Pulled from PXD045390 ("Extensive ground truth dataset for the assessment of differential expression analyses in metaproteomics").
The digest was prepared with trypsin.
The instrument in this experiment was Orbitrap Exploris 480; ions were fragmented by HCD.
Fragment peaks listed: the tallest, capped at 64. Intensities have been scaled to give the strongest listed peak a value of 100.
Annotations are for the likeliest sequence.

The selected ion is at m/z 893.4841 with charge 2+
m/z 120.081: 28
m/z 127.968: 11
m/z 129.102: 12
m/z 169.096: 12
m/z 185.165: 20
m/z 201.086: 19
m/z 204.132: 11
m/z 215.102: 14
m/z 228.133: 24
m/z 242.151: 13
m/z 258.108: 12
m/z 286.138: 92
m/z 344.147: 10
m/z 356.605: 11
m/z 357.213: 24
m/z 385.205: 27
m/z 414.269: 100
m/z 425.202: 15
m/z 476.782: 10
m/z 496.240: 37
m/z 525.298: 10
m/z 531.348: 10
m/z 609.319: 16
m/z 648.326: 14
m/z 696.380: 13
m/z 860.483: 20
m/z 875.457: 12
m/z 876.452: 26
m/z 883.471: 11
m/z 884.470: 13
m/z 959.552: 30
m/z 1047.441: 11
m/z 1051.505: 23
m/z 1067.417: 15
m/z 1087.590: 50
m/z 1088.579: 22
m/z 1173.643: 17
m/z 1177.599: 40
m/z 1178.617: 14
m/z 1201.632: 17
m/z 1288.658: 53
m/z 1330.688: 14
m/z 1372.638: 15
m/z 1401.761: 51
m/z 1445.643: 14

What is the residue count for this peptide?
The peptide has 16 residues.

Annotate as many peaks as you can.
648.326 = y5 | 860.483 = y7 +VL | 959.552 = y8 +V | 1173.643 = y10 +DV | 1288.658 = y11 +D | 1401.761 = y12 +I | 215.102 = b2 +VD | 286.138 = b3 +A | 385.205 = b4 +V | 129.102 = y1-H2O | 357.213 = a4 | 884.470 = precursor-H2O²⁺

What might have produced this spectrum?
VDAVIDDVVVLSEWVK
Reliability: confident, 99%

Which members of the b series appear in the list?
b2, b3 and b4.

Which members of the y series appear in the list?
y5, y7, y8, y10, y11 and y12.

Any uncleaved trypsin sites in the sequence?
No.

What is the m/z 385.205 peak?
Assignment for m/z 385.205: b4, i.e. the first 4 residues (VDAV), charge 1+.